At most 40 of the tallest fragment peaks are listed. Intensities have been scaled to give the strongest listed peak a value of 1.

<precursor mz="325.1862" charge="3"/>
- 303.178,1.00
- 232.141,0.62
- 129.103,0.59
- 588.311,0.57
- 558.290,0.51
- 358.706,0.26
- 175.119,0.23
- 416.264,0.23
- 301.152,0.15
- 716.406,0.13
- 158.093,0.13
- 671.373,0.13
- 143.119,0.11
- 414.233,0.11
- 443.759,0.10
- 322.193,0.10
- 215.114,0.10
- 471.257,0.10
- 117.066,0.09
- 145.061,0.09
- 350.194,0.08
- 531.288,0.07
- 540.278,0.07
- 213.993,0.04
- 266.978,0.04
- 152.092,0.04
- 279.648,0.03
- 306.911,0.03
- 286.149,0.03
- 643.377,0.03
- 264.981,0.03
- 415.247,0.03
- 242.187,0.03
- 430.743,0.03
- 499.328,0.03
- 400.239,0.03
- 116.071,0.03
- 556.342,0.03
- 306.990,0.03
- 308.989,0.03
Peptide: SGLKGDLAGR
Reliability: 99%
Mods: none; Formula: C40H72N14O14; Precursor error: +1.6 ppm; Intensity explained: 80%; Protein's organism: Homo sapiens; Observed mass: 972.537 Da; Order taken from the database: none
Peak annotations: 117.066: a2 | 145.061: b2 | 152.092: y3(2+) | 158.093: y1-NH3 | 175.119: y1 | 215.114: y2-NH3 | 232.141: y2 | 242.187: LK internal | 279.648: b6(2+) | 286.149: y3-NH3 | 301.152: KGD internal | 303.178: y3 | 350.194: y7-NH3(2+) | 358.706: y7(2+) | 414.233: LKGD internal | 415.247: y8(2+) | 416.264: y4 | 443.759: y9(2+) | 531.288: y5 | 540.278: b6-H2O | 558.290: b6 | 588.311: y6 | 643.377: a7 | 671.373: b7 | 716.406: y7

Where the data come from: The sample was prepared from Homo sapiens. How were the ions fragmented? By HCD.